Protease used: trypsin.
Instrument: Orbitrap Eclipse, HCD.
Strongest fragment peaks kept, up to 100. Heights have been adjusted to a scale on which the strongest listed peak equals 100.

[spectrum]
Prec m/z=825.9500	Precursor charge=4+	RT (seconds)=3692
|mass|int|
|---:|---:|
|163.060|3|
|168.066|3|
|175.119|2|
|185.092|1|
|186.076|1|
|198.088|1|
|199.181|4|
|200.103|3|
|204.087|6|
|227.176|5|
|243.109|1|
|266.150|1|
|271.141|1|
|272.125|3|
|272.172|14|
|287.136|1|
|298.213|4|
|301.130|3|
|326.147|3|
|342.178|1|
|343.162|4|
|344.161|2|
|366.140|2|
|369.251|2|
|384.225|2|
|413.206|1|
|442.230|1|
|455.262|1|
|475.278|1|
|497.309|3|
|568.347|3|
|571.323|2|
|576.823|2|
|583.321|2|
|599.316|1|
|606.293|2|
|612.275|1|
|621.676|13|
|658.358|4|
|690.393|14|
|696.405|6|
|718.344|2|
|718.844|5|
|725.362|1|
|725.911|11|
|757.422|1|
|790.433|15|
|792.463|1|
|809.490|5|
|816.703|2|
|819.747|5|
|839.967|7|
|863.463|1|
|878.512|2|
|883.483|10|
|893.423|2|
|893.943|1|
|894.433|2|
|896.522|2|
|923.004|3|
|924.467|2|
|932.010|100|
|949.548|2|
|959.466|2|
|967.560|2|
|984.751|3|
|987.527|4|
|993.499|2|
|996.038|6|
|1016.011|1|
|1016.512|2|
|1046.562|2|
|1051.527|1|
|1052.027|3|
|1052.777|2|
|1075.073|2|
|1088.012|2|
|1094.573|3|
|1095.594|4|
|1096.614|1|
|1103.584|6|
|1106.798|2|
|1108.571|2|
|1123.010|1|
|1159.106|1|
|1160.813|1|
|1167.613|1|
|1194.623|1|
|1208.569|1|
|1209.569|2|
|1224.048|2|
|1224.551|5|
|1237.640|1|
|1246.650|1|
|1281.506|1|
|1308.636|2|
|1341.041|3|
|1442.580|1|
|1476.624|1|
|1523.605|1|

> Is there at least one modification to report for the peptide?
No, none to report.

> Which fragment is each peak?
y1 +R 175.12
y13 2+ 690.39
y14 2+ +A 725.91
y16 2+ +VE 839.97
y17 2+ +S 883.48
y18 2+ +P 932.01
y18 3+ 621.68
y19 2+ +Q 996.04
y20 2+ +T 1046.56
y21 2+ +G 1075.07
y22 2+ +G 1103.58
y23 2+ +Q 1167.61
y25 2+ +SA 1246.65
b2 +IL 227.18
b3 +A 298.21
b4 +A 369.25
b5 +Q 497.31
b6 +A 568.35
b7 +Q 696.41
b8 +L 809.49
b9 +S 896.52
b10 +A 967.56
y18-H2O 2+ 923.00
y19-NH3 2+ 987.53
y22-H2O 2+ 1094.57
y23-NH3 2+ 1159.11
y24-NH3 2+ 1194.62
y25-H2O 2+ 1237.64
b8-NH3 792.46
b9-H2O 878.51
b10-H2O 949.55
a2 199.18
int. PS 185.09
int. AQ 200.10
int. QGG 243.11
int. AAQ 271.14
int. SAQ 287.14
int. AAQA 342.18
int. LAAQ 384.23
int. PSVE 413.21

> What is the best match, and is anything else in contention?
* ILAAQAQLSAQGGTQPSVEAPAAPRPTATQLTR	firm, 98%

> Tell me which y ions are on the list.
y1, y13, y14, y16, y17, y18, y19, y20, y21, y22, y23 and y25.

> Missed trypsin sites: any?
No site was missed.

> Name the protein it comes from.
Mitochondrial glutamate carrier 1 (Slc25a22, G3I3H0), residues 143 to 175.

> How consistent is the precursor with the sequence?
The calculated m/z comes out at 825.9469, for an error of +3.7 ppm.